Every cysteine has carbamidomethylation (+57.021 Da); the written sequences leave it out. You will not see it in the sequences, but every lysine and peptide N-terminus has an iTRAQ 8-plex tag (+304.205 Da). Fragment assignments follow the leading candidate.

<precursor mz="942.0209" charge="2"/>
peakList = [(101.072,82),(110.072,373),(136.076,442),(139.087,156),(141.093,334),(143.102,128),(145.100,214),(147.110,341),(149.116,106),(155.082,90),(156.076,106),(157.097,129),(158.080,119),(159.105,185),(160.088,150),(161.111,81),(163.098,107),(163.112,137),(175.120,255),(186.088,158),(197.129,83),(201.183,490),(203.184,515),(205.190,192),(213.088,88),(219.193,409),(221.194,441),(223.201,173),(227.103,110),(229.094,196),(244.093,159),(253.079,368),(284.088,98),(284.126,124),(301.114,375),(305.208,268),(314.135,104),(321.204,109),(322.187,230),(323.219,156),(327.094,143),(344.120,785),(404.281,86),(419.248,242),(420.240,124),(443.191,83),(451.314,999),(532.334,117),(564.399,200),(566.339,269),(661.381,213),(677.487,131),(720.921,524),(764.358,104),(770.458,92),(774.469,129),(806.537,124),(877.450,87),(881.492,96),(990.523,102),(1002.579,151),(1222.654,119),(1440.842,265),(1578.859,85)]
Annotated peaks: 451.31 is y1 +K, 566.34 is y2 +N[+0.9840], 881.49 is y5 +LSD, 1222.65 is y8 +ILD, 419.25 is b1 +N, 532.33 is b2 +L, 661.38 is b3 +E, 774.47 is b4 +I, 1002.58 is b6 +LD
Best match: NLEILDLSDN[+0.9840]K (very likely)
Modifications: deamidation on N10
Formula: C68[13C]14H139N19[15N]2O28
Explained intensity: 17%
Cleavages seen: 7 of 10
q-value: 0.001

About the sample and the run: Organism of origin: Penaeus vannamei. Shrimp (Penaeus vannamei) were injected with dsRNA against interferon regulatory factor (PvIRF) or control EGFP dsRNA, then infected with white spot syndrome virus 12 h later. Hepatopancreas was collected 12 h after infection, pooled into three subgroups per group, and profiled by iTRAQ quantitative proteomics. Sample details: material: hepatopancreas; treatment: white spot syndrome virus infection; time: 12 h post infection. Peptides were generated by digestion with trypsin. Instrument used: Q Exactive HF.